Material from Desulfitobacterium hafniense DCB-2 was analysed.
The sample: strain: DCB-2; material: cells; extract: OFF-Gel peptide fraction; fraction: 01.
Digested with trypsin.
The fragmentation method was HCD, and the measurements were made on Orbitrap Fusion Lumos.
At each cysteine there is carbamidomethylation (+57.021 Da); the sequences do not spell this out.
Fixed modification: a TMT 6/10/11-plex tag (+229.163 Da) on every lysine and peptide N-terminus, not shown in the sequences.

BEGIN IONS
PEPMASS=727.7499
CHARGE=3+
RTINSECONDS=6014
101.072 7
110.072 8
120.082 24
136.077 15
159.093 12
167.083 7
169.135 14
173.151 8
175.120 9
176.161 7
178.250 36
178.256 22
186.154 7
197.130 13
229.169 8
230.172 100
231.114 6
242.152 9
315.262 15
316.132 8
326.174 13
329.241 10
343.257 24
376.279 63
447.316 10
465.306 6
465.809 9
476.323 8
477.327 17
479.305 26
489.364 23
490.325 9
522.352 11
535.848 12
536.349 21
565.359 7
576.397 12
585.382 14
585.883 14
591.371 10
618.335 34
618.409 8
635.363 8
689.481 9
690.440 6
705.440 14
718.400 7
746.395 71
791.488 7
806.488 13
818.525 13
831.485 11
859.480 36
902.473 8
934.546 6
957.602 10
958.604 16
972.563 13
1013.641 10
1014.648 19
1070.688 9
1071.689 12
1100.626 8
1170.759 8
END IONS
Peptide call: VSSDQILQFQTSELK
P(correct): 99%
PTMs: only the fixed ones; Calculated mass: 2180.2094 Da; Mass error: +8.4 ppm; Explained intensity: 44%; Bond coverage: 12 of 14; Source protein: Diacylglycerol kinase catalytic region (Dhaf_2392, B8FTI7); Residues: 246-260; Taxon: Desulfitobacterium hafniense; Measured neutral mass: 2180.228 Da
Fragment ions: imm. Q (101.072), imm. F (120.082), whole tag (230.172), b1 (329.241), y1 (376.279), y2 (489.364), b4 (618.335), y3 (618.409), y4 (705.440), a5 (718.400), b5 (746.395), y5 (806.488), a6 (831.485), b6 (859.480), y6 (934.546), b7 (972.563), b8 (1100.626)